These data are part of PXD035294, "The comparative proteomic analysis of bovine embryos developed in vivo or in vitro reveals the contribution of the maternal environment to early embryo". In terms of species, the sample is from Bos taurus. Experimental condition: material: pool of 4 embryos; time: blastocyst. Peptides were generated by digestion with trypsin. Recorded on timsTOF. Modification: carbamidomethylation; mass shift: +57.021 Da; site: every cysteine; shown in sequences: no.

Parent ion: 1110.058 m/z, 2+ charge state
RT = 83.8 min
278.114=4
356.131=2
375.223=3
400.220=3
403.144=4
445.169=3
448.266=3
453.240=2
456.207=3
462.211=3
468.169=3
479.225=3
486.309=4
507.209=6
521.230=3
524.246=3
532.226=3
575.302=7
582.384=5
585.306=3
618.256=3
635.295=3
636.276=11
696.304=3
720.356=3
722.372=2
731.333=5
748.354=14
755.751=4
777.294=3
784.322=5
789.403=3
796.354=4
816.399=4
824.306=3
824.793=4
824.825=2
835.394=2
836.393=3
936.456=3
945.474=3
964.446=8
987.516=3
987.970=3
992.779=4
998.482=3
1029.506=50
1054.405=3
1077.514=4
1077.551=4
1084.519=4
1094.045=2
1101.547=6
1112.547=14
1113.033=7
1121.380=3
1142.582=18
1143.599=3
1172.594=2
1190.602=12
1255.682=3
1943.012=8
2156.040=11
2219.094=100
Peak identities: b2 278.114 | y3 375.223 | internal-SAQL 400.220 | y5 575.302 | b6-17 618.256 | b7-17 731.333 | b7 748.354 | b8 835.394 | b9 964.446 | y9 1029.506 | b10 1077.514 | prec-17^2+ 1101.547 | y10 1142.582 | b11-18 1172.594 | b11 1190.602 | y11 1255.682 | prec 2219.094
Top candidate: NYASAQLSELLPEEVEAEVK
ID confidence: 90%
Bonds covered: 8 of 19; Protein match: Nucleolar protein 58 (NOP58, A0AAA9S0J8); Protein's organism: Bos taurus; Measured neutral mass: 2218.101 Da